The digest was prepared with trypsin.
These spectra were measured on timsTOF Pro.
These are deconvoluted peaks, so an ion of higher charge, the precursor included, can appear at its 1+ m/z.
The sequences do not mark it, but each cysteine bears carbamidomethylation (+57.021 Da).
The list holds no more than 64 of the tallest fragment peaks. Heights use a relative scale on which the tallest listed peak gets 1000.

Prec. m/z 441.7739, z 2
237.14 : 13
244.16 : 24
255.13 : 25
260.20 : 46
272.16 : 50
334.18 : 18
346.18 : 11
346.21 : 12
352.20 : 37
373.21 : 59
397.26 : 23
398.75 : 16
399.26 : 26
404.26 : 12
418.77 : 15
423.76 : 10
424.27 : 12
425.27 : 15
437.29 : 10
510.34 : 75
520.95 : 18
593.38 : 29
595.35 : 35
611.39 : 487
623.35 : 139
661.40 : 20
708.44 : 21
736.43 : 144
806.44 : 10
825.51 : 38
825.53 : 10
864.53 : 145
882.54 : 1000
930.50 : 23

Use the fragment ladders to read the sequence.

Precursor m/z 441.7739, charge 2+, neutral mass 881.533 Da.

y ladder from the C-terminus, baseline water + proton = 19.018:
y2 260.20: +241.18 = a gap, perhaps K + L/I
y3 397.26: +137.06 = H
y4 510.34: +113.08 = L/I
y5 611.39: +101.05 = T
y ion 825.51: +214.12 = a gap, perhaps L/I + T
Remaining mass between the last y ion and MH+: 57.03 = G

From the N-terminus, the b series, with one proton (1.007) as its origin:
b ion 272.16: +271.15 = an unresolved gap
b ion 373.21: +101.05 = T
b ion 623.35: +250.14 = a gap, perhaps H + L/I
b ion 736.43: +113.08 = L/I
Delta mass, final b ion to full peptide (MH+ minus water): 128.10 = K

Partial sequence: G<214.12>TLHLK. I and L are not distinguished.

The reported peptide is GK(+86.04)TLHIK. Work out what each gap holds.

Gap 214.12 -> K(+86.04) (214.132)
Peptide mass: 881.533 Da (calculated).

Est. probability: 0.90
Explained peaks: y(2)+ (260.20), y(3)+ (397.26), y(4)+ (510.34), y(5)+ (611.39), y(6)+ (825.51), b(2)+ (272.16), b(3)+ (373.21), b(5)+ (623.35), b(6)+ (736.43), y(5)-H2O+ (593.38), y(6)-H2O++ (404.26), b(2)-NH3+ (255.13), a(2)+ (244.16), a(5)+ (595.35), a(6)+ (708.44), precursor+ (882.54), internal-TLH (352.20)